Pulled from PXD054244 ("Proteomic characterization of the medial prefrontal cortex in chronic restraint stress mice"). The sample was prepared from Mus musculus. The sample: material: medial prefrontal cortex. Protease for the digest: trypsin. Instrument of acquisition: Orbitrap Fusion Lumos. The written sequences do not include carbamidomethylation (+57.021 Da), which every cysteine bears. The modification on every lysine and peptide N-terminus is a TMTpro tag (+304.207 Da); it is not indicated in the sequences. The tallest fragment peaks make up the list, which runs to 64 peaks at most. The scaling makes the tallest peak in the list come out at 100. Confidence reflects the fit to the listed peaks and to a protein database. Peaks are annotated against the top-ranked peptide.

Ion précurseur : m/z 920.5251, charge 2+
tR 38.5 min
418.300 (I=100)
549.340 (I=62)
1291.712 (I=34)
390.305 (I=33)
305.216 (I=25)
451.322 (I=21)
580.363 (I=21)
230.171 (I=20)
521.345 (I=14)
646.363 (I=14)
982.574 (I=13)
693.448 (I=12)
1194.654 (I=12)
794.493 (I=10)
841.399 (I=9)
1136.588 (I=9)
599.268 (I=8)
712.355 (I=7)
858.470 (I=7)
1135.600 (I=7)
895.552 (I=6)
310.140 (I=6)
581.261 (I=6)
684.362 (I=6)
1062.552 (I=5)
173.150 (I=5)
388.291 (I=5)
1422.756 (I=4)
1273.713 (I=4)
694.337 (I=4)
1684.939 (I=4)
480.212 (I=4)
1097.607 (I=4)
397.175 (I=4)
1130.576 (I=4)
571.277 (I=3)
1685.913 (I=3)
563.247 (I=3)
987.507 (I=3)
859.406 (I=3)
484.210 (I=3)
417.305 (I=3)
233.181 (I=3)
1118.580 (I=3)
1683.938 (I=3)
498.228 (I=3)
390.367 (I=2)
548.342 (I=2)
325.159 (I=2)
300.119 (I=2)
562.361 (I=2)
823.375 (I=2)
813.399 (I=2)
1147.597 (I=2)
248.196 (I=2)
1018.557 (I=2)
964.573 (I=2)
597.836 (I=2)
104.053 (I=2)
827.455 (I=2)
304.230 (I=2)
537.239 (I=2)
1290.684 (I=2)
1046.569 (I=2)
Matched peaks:
m/z 104.053: Imm-M
m/z 300.119: internal PDS
m/z 305.216: cleaved tag
m/z 310.140: internal PPD
m/z 390.305: a(1)
m/z 397.175: internal PPDS
m/z 418.300: b(1)
m/z 451.322: y(1)
m/z 521.345: a(2)
m/z 549.340: b(2)
m/z 562.361: y(2)-H2O
m/z 580.363: y(2)
m/z 597.836: y(8)^2+
m/z 599.268: internal PPDSTT
m/z 646.363: y(9)^2+
m/z 693.448: y(3)
m/z 794.493: y(4)
m/z 858.470: b(5)
m/z 895.552: y(5)
m/z 964.573: y(6)-H2O
m/z 982.574: y(6)
m/z 1018.557: a(7)
m/z 1046.569: b(7)
m/z 1097.607: y(7)
m/z 1147.597: b(8)
m/z 1194.654: y(8)
m/z 1273.713: y(9)-H2O
m/z 1291.712: y(9)
m/z 1422.756: y(10)
Best match: LMPPDSTTIEK (99%)
Mods: only the fixed ones
Bond coverage: 10 of 10
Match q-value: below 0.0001
Source protein: Ubiquitin carboxyl-terminal hydrolase 9X (Usp9x, P70398)
Residues: 1046-1056
Species: Mus musculus
Order taken from the database: none